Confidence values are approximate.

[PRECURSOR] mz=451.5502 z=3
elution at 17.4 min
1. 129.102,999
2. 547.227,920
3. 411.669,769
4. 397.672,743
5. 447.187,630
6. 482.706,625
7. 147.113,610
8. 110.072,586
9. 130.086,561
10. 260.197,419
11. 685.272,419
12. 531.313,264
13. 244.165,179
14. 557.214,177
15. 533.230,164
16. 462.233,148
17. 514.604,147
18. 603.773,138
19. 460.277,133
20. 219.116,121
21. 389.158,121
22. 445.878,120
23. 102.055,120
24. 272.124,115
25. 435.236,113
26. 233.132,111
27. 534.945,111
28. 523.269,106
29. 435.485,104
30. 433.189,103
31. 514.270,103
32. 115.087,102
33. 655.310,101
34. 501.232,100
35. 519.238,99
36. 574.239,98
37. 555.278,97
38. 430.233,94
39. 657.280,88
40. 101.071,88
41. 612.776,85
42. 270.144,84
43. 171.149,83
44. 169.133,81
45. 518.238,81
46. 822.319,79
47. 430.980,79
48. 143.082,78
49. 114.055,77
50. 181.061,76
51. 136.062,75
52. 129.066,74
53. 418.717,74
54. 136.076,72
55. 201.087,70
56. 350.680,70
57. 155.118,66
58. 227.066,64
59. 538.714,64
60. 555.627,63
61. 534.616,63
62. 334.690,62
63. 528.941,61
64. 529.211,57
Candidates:
1) [Gln->pyro-Glu]-QC[Carbamidomethyl]REQHAAELK 0.99
Modified residues: cyclisation to pyroglutamate on the N-terminus and carbamidomethylation on C2 | Calculated monoisotopic mass: 1351.6303 Da | Mass error: -1.1 ppm | Intensity explained: 66% | Backbone bonds with an ion: 7 of 10 | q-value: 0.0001 | Protein: GRIP1-associated protein 1 (GRIPAP1, Q4V328) | Taxon: Homo sapiens | Observed mass: 1351.629 Da | Stretches of unproven order: Q1-E4
Labelled peaks: Imm-Q 101.071 | Imm-E 102.055 | Imm-H 110.072 | internal AA-28 115.087 | y1-18 129.102 | y1-17 130.086 | internal AA 143.082 | y1 147.113 | internal AE 201.087 | y2 260.197 | internal AAE 272.124 | y6^2+ 334.690 | b6^2+ 411.669 | prec-17^3+ 445.878 | b7^2+ 447.187 | y4 460.277 | b8^2+ 482.706 | y5 531.313 | b9-17^2+ 538.714 | b9^2+ 547.227 | b4 557.214 | internal C[Carbamidomethyl]REQ 574.239 | b10^2+ 603.773 | a5 657.280 | b5 685.272

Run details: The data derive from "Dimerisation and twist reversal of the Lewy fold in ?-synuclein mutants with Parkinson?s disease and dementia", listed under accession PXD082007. The sample was sourced from Homo sapiens. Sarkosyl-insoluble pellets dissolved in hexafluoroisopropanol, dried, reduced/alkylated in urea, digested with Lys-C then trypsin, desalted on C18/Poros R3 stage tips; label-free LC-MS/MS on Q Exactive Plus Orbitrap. Recorded for this sample: material: brain; extract: sarkosyl-insoluble fraction; method: label-free LC-MS/MS, Q Exactive Plus. The digesting enzyme was trypsin. Fragment ions were generated by HCD.